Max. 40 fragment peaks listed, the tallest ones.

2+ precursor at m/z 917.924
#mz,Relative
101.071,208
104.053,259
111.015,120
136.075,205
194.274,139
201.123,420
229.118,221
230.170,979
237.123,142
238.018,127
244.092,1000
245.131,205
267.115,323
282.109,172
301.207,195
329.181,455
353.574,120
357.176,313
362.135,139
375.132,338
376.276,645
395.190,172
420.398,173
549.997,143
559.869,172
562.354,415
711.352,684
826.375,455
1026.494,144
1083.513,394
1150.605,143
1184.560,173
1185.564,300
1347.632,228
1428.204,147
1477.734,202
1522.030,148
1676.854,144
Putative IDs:
1. GADIMYTGTVDC[+45.9877]WK[+229.1629] (99%)
PTMs: methylthio (MMTS) blocking on C12 and a TMT 6/10/11-plex tag on K14; Elemental formula: C77[13C]4H124N17[15N]O24S3; Calculated mass: 1833.8303 Da; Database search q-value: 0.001; Residues the ladder does not order: G1-D3, T9-V10
Peak annotations: 101.071 a2; 104.053 Imm-M; 136.075 Imm-Y; 201.123 int(TV); 229.118 int(DI); 230.170 cleaved tag; 244.092 b3; 245.131 int(IM); 329.181 a4; 357.176 b4; 376.276 y1; 562.354 y2; 711.352 y3; 826.375 y4; 1026.494 y6; 1083.513 y7; 1184.560 y8; 1347.632 y9

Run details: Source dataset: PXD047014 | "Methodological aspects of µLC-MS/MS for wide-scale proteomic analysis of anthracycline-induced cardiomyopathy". Sample: Oryctolagus cuniculus. The sample: strain: New Zealand White; material: left ventricular myocardium; tmt channels: daunorubicin-treated and saline control, 3 animals each. The protease here was trypsin. The measurements used Q Exactive as the mass spectrometer and HCD for fragmentation.